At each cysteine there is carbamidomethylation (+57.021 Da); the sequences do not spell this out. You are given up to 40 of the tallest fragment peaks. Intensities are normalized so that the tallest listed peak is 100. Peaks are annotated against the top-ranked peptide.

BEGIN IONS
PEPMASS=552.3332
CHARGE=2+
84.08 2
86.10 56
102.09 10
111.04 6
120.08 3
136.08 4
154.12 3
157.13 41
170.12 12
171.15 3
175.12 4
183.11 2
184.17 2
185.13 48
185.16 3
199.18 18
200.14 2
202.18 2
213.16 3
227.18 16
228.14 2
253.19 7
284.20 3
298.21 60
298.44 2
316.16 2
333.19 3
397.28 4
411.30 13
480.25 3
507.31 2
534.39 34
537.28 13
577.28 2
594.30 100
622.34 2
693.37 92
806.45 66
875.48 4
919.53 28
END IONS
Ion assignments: 86.10 -> imm. L/I, 120.08 -> imm. F, 157.13 -> a2, 175.12 -> y1, 185.13 -> b2, 185.16 -> internal LV-CO, 199.18 -> internal II-CO, 213.16 -> internal LV, 227.18 -> internal II, 298.21 -> b3, 316.16 -> y3-NH3, 333.19 -> y3, 411.30 -> b4, 480.25 -> y4, 537.28 -> y5, 577.28 -> y6-NH3, 594.30 -> y6, 693.37 -> y7, 806.45 -> y8, 919.53 -> y9
Shortlist:
  AIILVGGFGTR - confident, 99%
Formula: C51H86N14O13; Error: +1.8 ppm; Intensity explained: 84%; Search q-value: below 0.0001; From protein: Mannose-1-phosphate guanyltransferase (BJF96_g2840, A0A2J8D1J9); Species: Verticillium dahliae; Neutral mass: 1102.652 Da; Residues whose order the peaks leave open: A1-I2, G9-T10

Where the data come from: The sample was taken from Verticillium dahliae JR2. Conditions of this sample: strain: JR2; material: mycelium; medium: potato dextrose medium; time: 72 h growth; extract: GFP-Trap affinity pull-down. Proteolytic enzyme: trypsin. Data were collected on Q Exactive HF. Peaks come from MaxQuant's processed lists, in which most multiply charged fragments are given as 1+.